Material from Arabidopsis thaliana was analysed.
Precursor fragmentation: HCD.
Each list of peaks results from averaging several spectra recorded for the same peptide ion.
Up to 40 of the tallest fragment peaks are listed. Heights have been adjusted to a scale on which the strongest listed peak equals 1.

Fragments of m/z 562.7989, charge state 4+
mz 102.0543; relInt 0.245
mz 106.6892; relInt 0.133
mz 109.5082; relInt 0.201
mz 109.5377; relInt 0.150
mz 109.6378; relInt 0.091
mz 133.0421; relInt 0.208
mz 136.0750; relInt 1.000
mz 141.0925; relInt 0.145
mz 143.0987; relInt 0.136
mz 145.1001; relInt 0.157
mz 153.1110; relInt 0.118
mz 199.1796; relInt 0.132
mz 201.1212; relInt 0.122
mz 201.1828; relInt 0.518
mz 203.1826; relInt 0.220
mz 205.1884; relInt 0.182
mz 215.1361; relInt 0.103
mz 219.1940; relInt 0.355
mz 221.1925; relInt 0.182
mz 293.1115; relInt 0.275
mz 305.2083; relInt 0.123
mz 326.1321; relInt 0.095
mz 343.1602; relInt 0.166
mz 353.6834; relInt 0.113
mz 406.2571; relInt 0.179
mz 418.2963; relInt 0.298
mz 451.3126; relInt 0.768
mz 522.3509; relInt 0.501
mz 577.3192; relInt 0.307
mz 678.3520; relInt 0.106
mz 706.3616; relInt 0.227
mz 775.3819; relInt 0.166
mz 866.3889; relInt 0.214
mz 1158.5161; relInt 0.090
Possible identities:
  (itraq8)-TGNEC(cam)YELLNDLAK(itraq8) - 99%
Mods: an iTRAQ 8-plex tag on the N-terminus, carbamidomethylation on C5 and an iTRAQ 8-plex tag on K14 | From protein: GDSL esterase/lipase ESM1 (ESM1, Q9LJG3)
Identified fragments:
mz 102.0543; relInt 0.245; annotation Imm-E
mz 106.6892; relInt 0.133; annotation none
mz 109.5082; relInt 0.201; annotation none
mz 109.5377; relInt 0.150; annotation none
mz 109.6378; relInt 0.091; annotation none
mz 133.0421; relInt 0.208; annotation Imm-C(cam)
mz 136.0750; relInt 1.000; annotation Imm-Y
mz 141.0925; relInt 0.145; annotation none
mz 143.0987; relInt 0.136; annotation none
mz 145.1001; relInt 0.157; annotation none
mz 153.1110; relInt 0.118; annotation none
mz 199.1796; relInt 0.132; annotation none
mz 201.1212; relInt 0.122; annotation none
mz 201.1828; relInt 0.518; annotation none
mz 203.1826; relInt 0.220; annotation none
mz 205.1884; relInt 0.182; annotation none
mz 215.1361; relInt 0.103; annotation none
mz 219.1940; relInt 0.355; annotation none
mz 221.1925; relInt 0.182; annotation none
mz 293.1115; relInt 0.275; annotation internal YE
mz 305.2083; relInt 0.123; annotation intact tag
mz 326.1321; relInt 0.095; annotation none
mz 343.1602; relInt 0.166; annotation internal LND
mz 353.6834; relInt 0.113; annotation none
mz 406.2571; relInt 0.179; annotation b1
mz 418.2963; relInt 0.298; annotation none
mz 451.3126; relInt 0.768; annotation y1
mz 522.3509; relInt 0.501; annotation y2
mz 577.3192; relInt 0.307; annotation b3
mz 678.3520; relInt 0.106; annotation none
mz 706.3616; relInt 0.227; annotation b4
mz 775.3819; relInt 0.166; annotation none
mz 866.3889; relInt 0.214; annotation b5
mz 1158.5161; relInt 0.090; annotation none